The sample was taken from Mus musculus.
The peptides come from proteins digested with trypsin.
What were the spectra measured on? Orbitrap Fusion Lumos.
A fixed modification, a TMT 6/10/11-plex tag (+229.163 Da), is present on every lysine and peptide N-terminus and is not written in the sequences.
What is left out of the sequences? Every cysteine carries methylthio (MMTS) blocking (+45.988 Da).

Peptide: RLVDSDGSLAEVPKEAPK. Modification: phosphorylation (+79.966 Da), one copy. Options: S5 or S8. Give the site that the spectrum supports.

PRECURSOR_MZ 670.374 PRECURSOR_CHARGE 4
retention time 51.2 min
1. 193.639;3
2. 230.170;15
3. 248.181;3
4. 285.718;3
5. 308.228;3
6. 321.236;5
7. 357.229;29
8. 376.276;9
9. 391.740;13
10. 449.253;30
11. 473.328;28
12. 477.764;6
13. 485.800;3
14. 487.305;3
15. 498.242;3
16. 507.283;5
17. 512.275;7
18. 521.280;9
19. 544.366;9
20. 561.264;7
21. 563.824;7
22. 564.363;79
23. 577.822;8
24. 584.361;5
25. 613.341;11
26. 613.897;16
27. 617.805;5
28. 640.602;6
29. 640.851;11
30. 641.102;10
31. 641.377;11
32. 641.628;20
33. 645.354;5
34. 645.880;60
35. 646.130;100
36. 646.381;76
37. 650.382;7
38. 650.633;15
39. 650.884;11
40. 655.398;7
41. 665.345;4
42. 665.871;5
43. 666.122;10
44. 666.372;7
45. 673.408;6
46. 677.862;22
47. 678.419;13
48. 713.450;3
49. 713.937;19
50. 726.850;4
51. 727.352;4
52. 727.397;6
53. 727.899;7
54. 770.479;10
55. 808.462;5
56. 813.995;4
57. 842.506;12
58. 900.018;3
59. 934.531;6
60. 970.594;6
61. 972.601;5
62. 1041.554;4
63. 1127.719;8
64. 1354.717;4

The site is S5, that is, RLVDS[+79.9663]DGSLAEVPKEAPK. On the basis of y(11)++ at 813.995, y(12)++ at 842.506 and y(13)++ at 900.018, the site that fits is S5, not S8.

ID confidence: 99%
Peaks accounted for:
- y(1), 376.276
- y(2), 473.328
- y(3), 544.366
- y(4), 673.408
- y(6), 1127.719
- y(6)++, 564.363
- y(7)++, 613.897
- y(8)++, 678.419
- y(9)++, 713.937
- y(10)++, 770.479
- y(11)++, 813.995
- y(12)++, 842.506
- y(13)++, 900.018
- b(1)++, 193.639
- b(4), 713.450
- b(4)++, 357.229
- b(6)++, 498.242
- b(11)++, 726.850
- y(4)-H2O, 655.398
- y(14)-H3PO4++, 934.531
- b(5)-H3PO4++, 391.740
- b(6)-H3PO4++, 449.253
- b(7)-H3PO4++, 477.764
- b(8)-H3PO4, 1041.554
- b(8)-H3PO4++, 521.280
- b(8)-H2O++, 561.264
- b(9)-H3PO4++, 577.822
- b(9)-H2O++, 617.805
- b(10)-H3PO4++, 613.341
- b(11)-H3PO4, 1354.717
- b(11)-H3PO4++, 677.862
- b(12)-H3PO4++, 727.397
- precursor-H3PO4++++, 645.880
- precursor-H2O++++, 665.871
- precursor-NH3++++, 666.122
- KE internal, 487.305
- PKE internal, 584.361
- whole tag, 230.170
- precursor-H3PO4++++ iso1, 646.130
- precursor-H3PO4++++ iso2, 646.381
- precursor-NH3++++ iso1, 666.372
- b(11)++ iso1, 727.352
- b(12)-H3PO4++ iso1, 727.899